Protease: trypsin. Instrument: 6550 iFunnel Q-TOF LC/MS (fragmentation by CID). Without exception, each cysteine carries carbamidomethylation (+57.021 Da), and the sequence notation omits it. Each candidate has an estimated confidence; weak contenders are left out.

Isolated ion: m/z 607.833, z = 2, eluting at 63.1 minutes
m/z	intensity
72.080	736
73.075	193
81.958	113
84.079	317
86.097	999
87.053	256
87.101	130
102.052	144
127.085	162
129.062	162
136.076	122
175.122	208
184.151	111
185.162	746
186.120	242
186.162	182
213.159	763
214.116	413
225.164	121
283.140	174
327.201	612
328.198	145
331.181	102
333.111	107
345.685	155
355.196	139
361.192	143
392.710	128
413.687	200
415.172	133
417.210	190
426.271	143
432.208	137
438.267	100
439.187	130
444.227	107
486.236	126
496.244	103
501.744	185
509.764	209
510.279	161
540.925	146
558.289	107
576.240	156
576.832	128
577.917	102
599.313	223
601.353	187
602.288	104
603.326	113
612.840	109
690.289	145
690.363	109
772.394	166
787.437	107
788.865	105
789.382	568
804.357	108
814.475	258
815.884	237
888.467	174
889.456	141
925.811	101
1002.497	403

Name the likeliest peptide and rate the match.
1. VLNVGEELWR [near certain]

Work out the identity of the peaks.
72.080,immonium V
86.097,immonium L/I
87.053,immonium N
87.101,immonium L/I 13C
175.122,y1
185.162,a2
213.159,b2
214.116,int(NV)
327.201,b3
361.192,y2
426.271,b4
501.744,y8²⁺
558.289,y9²⁺
599.313,parent-NH3²⁺
603.326,y4
789.382,y6
888.467,y7
1002.497,y8

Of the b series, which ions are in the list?
b2, b3 and b4.

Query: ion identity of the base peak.
Assignment for m/z 86.097: immonium L/I, i.e. the immonium ion of leucine or isoleucine.

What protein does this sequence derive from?
Uncharacterized protein (L484_019245, W9QR18, Morus notabilis), residues 77 to 86.

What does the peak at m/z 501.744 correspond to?
The peak at m/z 501.744 belongs to y8²⁺, i.e. the last 8 residues (NVGEELWR), charge 2+.